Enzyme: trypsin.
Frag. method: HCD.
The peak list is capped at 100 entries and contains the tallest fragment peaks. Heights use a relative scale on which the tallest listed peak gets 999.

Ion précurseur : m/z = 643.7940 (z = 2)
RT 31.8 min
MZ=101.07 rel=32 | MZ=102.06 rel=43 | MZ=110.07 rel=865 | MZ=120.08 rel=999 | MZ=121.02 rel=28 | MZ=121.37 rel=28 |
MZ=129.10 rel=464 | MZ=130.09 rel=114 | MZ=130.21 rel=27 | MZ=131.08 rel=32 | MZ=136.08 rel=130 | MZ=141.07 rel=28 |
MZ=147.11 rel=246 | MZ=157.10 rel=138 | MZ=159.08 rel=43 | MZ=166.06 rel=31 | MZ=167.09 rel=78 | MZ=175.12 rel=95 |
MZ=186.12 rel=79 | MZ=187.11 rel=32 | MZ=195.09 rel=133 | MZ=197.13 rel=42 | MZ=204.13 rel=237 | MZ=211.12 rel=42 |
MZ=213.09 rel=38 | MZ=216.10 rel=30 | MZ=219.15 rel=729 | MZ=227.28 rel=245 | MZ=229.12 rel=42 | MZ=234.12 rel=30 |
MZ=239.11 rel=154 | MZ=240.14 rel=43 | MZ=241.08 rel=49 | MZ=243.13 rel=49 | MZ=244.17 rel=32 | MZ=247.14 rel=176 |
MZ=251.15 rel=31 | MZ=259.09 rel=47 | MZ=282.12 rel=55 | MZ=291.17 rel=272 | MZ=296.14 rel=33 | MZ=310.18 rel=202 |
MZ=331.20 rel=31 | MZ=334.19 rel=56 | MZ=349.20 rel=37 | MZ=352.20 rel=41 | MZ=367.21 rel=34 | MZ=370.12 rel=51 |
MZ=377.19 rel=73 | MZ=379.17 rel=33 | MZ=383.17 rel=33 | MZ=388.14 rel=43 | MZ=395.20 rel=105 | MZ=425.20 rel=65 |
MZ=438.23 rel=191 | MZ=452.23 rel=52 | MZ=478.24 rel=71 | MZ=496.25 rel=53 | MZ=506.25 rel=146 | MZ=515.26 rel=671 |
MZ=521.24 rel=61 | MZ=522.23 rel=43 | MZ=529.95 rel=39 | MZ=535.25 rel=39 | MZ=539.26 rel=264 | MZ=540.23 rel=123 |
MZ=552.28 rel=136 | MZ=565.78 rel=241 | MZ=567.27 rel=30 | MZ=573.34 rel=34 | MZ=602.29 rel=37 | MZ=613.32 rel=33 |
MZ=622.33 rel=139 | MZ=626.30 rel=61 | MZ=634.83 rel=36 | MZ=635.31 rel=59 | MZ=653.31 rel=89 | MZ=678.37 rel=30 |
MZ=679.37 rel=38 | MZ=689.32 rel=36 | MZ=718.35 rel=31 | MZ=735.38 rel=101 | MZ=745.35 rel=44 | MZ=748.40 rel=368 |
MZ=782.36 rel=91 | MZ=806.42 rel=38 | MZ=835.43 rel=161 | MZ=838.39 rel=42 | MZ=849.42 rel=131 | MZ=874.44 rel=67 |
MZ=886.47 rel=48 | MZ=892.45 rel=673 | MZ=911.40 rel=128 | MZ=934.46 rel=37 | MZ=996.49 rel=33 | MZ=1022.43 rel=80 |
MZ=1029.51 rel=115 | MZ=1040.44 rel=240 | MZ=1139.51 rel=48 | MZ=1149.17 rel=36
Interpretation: FVEEEIDDYK
Reliability: moderate, 75%
Not ruled out: FVEEELDDYK (very low, 20%)
The I/L forms fit the peaks equally well.
Marked peaks, assuming the first: 147.11 (y1); 310.18 (y2); 425.20 (y3); 540.23 (y4); 653.31 (y5); 782.36 (y6); 911.40 (y7); 1040.44 (y8); 1139.51 (y9); 247.14 (b2); 129.10 (y1-H2O); 130.09 (y1-NH3); 383.17 (y6-NH3 2+); 1022.43 (y8-H2O); 219.15 (a2); 370.12 (internal EEE-H2O); 388.14 (internal EEE); 102.06 (immonium E); 120.08 (immonium F); 136.08 (immonium Y)